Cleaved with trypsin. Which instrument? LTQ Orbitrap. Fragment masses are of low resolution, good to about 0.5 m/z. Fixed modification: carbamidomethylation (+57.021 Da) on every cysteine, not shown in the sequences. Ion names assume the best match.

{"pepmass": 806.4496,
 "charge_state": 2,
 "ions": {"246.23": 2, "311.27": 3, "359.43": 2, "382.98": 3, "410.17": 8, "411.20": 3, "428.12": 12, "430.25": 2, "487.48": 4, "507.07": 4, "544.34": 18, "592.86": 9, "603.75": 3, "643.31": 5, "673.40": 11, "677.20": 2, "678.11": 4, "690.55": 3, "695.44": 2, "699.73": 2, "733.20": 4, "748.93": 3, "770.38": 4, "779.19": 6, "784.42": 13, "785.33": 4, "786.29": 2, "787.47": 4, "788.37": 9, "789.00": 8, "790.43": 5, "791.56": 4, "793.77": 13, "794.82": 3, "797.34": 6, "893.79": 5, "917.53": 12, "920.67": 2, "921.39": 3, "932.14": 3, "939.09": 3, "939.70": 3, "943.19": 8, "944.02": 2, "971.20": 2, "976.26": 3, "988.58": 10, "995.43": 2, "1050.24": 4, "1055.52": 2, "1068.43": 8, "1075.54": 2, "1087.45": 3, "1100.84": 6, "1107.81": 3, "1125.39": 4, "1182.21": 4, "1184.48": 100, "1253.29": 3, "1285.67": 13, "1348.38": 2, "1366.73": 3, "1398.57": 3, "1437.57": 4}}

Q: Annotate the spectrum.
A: [(246.23, "y2"), (410.17, "b4-H2O"), (428.12, "b4"), (430.25, "y4"), (487.48, "y5"), (544.34, "y6"), (592.86, "y12²⁺"), (643.31, "y13²⁺"), (673.40, "y7"), (695.44, "b7"), (787.47, "y8-NH3"), (790.43, "b8-H2O"), (917.53, "y9"), (921.39, "b9-H2O"), (939.70, "b9"), (988.58, "y10"), (1068.43, "b10"), (1087.45, "y11"), (1125.39, "b11"), (1184.48, "y12"), (1285.67, "y13"), (1366.73, "b14")]

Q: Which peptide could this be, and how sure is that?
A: VNLTPVALMEGGALAR
Chance of being right: 99%
Other possibilities: nothing close